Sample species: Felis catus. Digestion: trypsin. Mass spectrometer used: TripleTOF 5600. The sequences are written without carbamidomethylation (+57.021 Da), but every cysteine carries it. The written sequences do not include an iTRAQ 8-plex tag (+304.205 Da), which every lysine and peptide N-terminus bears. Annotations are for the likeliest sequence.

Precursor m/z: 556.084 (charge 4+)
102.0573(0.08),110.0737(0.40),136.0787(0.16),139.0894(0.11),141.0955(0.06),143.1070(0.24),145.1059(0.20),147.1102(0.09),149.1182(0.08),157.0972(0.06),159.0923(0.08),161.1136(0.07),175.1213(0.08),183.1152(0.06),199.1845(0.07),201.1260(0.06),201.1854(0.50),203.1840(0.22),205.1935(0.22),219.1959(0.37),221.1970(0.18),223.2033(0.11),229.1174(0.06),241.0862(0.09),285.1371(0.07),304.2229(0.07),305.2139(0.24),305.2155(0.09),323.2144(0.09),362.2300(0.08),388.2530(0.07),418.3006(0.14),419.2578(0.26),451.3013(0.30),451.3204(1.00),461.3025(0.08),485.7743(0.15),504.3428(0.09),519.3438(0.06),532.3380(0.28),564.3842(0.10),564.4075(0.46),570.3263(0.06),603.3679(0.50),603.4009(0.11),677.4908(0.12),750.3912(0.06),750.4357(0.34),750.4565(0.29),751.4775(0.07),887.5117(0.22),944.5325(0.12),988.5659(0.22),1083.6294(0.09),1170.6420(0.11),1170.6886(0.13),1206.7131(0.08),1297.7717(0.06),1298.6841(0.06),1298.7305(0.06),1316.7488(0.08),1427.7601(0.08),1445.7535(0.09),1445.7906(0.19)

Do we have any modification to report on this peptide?
No, none.

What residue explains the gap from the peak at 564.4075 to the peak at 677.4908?
It works out to 113.0833, which fits leucine or isoleucine (L/I) (residue mass 113.0841).

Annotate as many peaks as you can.
- imm H, 110.0737
- int. LS-H2O, 183.1152
- int. LS, 201.1260
- int. EV, 229.1174
- int. FH, 285.1371
- intact tag, 305.2139
- b(1), 419.2578
- y(1), 451.3204
- b(6)-H2O 2+, 485.7743
- a(2), 504.3428
- b(2), 532.3380
- y(2), 564.4075
- b(3), 603.3679
- y(3), 677.4908
- b(4), 750.4357
- b(5), 887.5117
- b(6), 988.5659
- b(7)-H2O, 1083.6294
- b(8)-H2O, 1170.6420
- b(9)-H2O, 1298.7305
- b(9), 1316.7488
- b(10)-H2O, 1427.7601
- b(10), 1445.7535

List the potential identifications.
NLAFHTLSQEVLLK
Conf.: 0.99

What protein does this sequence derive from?
Armadillo like helical domain containing 3 (ARMH3, A0ABI7WRU7), residues 752 to 765.

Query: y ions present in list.
y1, y2 and y3.

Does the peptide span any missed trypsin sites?
No.

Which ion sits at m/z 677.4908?
At m/z 677.4908: y(3), corresponding to the last 3 residues (LLK), charge 1+.